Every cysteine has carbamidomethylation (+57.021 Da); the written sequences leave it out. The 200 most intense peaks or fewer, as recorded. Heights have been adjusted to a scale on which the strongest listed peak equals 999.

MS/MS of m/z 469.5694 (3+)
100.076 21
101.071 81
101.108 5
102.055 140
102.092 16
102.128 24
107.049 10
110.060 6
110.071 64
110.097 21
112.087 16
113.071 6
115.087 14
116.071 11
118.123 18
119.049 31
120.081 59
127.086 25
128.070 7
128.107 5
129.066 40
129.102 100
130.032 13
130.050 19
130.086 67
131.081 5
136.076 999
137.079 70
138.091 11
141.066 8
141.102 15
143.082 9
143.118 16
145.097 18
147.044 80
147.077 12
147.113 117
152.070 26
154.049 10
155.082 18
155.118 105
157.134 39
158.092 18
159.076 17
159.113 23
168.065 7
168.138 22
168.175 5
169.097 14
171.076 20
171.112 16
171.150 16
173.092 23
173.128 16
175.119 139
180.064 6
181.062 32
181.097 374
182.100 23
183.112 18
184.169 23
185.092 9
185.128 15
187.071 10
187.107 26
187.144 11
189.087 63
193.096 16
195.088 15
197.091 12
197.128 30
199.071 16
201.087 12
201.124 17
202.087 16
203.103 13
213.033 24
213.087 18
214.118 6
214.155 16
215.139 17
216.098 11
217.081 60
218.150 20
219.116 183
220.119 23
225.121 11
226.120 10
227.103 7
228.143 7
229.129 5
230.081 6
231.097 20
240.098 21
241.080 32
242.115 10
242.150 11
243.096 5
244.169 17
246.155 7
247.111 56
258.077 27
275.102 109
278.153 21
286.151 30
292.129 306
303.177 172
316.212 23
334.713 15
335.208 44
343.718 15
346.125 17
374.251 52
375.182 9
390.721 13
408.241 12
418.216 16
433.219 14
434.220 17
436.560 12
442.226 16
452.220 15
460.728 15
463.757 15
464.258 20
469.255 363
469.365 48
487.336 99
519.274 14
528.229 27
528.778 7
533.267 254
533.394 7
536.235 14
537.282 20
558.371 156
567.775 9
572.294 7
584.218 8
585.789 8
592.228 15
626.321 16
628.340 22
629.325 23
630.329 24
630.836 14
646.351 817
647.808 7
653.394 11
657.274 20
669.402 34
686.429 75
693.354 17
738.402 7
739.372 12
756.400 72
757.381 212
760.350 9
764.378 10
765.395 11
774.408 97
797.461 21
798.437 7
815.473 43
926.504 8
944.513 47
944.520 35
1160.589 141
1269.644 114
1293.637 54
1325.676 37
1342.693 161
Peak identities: y(1)+ +K (147.113) | y(2)+ +A (218.150) | y(3)+ +R (374.251) | y(4)+ +L (487.336) | y(4)++ (244.169) | y(5)+ +A (558.371) | y(6)+ +Q (686.429) | y(6)++ (343.718) | y(7)+ +E (815.473) | y(7)++ (408.241) | y(8)+ +E (944.513) | y(9)++ +E (537.282) | y(10)+ +S (1160.589) | y(11)++ +V (630.329) | b(2)+ +M(+15.99)V (247.111) | b(5)+ +SEE (592.228) | y(1)-H2O+ (129.102) | y(1)-NH3+ (130.086) | y(2)-NH3+ (201.124) | y(6)-NH3+ (669.402) | y(6)-NH3++ (335.208) | y(7)-H2O+ (797.461) | y(8)-H2O+ (926.504) | y(8)-H2O++ (463.757) | b(2)-CH4SO+ (183.112) | b(5)-CH4SO+ (528.229) | b(6)-CH4SO+ (657.274) | a(2)+ (219.116) | immonium Q (101.071) | immonium K (101.108) | immonium E (102.055) | immonium R-NH3 (112.087) | a(2)+ isotope (220.119) | y(11)++ isotope (630.836)
Peptide call: M(+15.99)VSEEEQALRAK (99%)
PTMs: oxidation on M1
Elemental formula: C57H99N17O22S
Calculated mass: 1405.6871 Da
Precursor error: -0.5 ppm
Share of listed intensity explained: 21%
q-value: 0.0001
Precursor neutral mass: 1405.686 Da
Order not fixed by the main ion series: none

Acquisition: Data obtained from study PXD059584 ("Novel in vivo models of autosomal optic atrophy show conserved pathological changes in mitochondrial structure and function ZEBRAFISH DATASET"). Taxon: Danio rerio. The sample: material: larval heads. The proteins underwent trypsin digestion. Instrument for these spectra: Q Exactive. Charge deconvolution was applied to those fragments whose charge was readable.